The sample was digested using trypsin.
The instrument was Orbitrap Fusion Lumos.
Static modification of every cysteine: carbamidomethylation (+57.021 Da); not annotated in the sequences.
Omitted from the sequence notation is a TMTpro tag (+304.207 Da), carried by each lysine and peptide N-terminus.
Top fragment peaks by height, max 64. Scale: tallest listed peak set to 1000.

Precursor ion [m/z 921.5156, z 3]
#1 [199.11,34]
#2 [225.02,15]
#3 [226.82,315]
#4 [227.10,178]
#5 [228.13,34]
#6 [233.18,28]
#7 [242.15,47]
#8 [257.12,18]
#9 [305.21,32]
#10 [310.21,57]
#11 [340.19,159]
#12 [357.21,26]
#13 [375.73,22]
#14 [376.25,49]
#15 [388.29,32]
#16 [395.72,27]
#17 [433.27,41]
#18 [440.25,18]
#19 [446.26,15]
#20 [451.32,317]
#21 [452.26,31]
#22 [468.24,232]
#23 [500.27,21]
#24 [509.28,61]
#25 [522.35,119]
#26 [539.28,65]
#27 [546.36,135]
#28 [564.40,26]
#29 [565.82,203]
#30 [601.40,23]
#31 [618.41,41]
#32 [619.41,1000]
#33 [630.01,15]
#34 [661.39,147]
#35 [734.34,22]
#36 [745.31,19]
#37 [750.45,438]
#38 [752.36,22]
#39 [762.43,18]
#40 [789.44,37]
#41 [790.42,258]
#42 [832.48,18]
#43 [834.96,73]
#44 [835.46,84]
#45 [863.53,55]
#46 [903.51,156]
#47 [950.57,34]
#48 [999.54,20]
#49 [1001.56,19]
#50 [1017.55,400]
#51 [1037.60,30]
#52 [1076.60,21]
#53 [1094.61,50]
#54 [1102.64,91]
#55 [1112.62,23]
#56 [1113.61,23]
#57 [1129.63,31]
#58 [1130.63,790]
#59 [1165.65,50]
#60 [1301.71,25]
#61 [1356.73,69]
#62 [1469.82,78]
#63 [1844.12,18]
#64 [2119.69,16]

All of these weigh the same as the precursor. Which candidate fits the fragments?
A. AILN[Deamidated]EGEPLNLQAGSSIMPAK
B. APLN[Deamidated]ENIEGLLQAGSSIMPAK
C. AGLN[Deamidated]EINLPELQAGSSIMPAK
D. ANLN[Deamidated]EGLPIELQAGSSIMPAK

Choice C (AGLN[Deamidated]EINLPELQAGSSIMPAK). Matched ions (b and y): 15 for A, 14 for B, 21 for C and 15 for D.

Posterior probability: 99%
Matched peaks: 199.11 int. PE-28 | 227.10 int. PE | 228.13 int. IN | 242.15 int. LQ | 257.12 int. QAG | 305.21 cleaved tag | 310.21 y3^2+ | 340.19 int. LPE | 375.73 y4^2+ | 376.25 b1 | 433.27 b2 | 451.32 y1 | 468.24 int. PELQ | 522.35 y2 | 539.28 int. PELQA | 546.36 b3 | 601.40 y3-18 | 619.41 y3 | 661.39 b4 | 750.45 y4 | 762.43 a5 | 790.42 b5 | 863.53 y5 | 903.51 b6 | 950.57 y6 | 999.54 b7-18 | 1017.55 b7 | 1037.60 y7 | 1076.60 y8-18 | 1094.61 y8 | 1102.64 a8 | 1112.62 b8-18 | 1113.61 b8-17 | 1130.63 b8 | 1165.65 y9 | 1356.73 b10 | 1469.82 b11